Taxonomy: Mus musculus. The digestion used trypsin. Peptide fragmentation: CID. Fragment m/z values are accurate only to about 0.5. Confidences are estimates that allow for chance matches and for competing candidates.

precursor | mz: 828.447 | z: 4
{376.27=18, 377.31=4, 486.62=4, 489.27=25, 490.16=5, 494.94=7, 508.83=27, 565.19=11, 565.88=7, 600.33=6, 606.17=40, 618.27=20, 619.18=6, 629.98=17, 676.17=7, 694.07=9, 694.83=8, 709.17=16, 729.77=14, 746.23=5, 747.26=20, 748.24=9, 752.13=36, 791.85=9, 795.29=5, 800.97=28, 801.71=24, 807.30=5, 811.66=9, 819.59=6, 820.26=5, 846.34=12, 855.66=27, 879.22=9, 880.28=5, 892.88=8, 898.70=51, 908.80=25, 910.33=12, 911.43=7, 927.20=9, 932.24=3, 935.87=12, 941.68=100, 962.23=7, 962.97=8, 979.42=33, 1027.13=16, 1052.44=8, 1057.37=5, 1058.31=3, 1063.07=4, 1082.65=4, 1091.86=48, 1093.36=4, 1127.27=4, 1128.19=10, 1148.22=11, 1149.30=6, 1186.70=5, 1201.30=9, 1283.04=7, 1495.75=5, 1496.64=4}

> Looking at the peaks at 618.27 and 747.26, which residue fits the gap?
Measured gap 128.99 versus residue mass 129.04: a match to glutamate (E).

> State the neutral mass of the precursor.
M = (m/z − 1.00728) × 4 = 3309.759 Da.

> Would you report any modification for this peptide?
Yes, report a TMT 6/10/11-plex tag on the N-terminus, carbamidomethylation on C3, a TMT 6/10/11-plex tag on K11 and a TMT 6/10/11-plex tag on K21.

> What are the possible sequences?
1) [+229.1629]-DFC[+57.0215]LNHLEEAK[+229.1629]PLVEFYEEIK[+229.1629] | 99%

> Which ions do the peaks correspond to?
376.27 is y1, 377.31 is y1 M+1, 489.27 is y2, 490.16 is y2 M+1, 508.83 is b6 2+, 565.19 is b7 2+, 600.33 is y3-H2O, 606.17 is b11 3+, 618.27 is y3, 619.18 is y3 M+1, 629.98 is b8 2+, 709.17 is b14 3+, 729.77 is b10 2+, 747.26 is y4, 752.13 is b15 3+, 811.66 is y16 3+, 855.66 is b17 3+, 879.22 is b5, 880.28 is b5 M+1, 898.70 is b18 3+, 908.80 is b11 2+, 910.33 is y5, 911.43 is y5 M+1, 927.20 is y11 2+, 941.68 is b19 3+, 979.42 is b20 3+, 1027.13 is y13 2+, 1057.37 is y6, 1058.31 is y6 M+1, 1063.07 is b14 2+, 1082.65 is y14-H2O 2+, 1091.86 is y14 2+, 1148.22 is y15 2+, 1186.70 is y7, 1201.30 is b16 2+, 1495.75 is y10, 1496.64 is y10 M+1

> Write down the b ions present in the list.
b5, b6, b7, b8, b10, b11, b14, b15, b16, b17, b18, b19 and b20.

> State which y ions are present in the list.
y1, y2, y3, y4, y5, y6, y7, y10, y11, y13, y14, y15 and y16.

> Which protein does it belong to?
Beta-adrenergic receptor kinase 1 (Grk2, Q99MK8), residues 70 to 90.